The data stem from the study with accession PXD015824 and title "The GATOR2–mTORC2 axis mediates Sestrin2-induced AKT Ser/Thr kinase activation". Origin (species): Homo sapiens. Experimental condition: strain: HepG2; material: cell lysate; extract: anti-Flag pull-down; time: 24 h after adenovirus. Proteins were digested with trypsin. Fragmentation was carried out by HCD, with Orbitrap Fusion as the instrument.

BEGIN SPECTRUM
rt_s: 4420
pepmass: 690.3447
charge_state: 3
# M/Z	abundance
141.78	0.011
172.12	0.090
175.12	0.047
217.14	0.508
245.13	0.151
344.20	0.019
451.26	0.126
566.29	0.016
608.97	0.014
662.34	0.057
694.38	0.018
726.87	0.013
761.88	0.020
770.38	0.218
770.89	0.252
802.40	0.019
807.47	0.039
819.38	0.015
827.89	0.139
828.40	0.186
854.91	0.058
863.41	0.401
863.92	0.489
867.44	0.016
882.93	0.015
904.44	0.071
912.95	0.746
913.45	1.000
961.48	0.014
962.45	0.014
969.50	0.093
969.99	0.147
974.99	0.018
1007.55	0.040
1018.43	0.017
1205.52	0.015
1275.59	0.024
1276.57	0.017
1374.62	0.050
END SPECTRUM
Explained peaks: y1 +R at 175.12; y3 +YL at 451.26; y4 +D at 566.29; y5 +K at 694.38; y6 +L at 807.47; y8 +AE at 1007.55; y10(2+) +C[Carbamidomethyl]R at 662.34; y11(2+) +E at 726.87; y12(2+) +S at 770.38; y13(2+) +D at 827.89; y14(2+) +A at 863.41; y15(2+) +V at 912.95; b2 +MI at 245.13; b3 +V at 344.20; y12-NH3(2+) at 761.88; y13-NH3(2+) at 819.38; y14-NH3(2+) at 854.91; y15-NH3(2+) at 904.44; a2 at 217.14; y12(2+) 13C at 770.89; y13(2+) 13C at 828.40; y14(2+) 13C at 863.92; y15(2+) 13C at 913.45
Leading candidate: MIVADSEC[Carbamidomethyl]RAELKDYLR
How sure: high
Precursor mass error: +2.0 ppm; Matched intensity: 89%; Backbone bonds with an ion: 12 of 16; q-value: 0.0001; Neutral mass: 2068.012 Da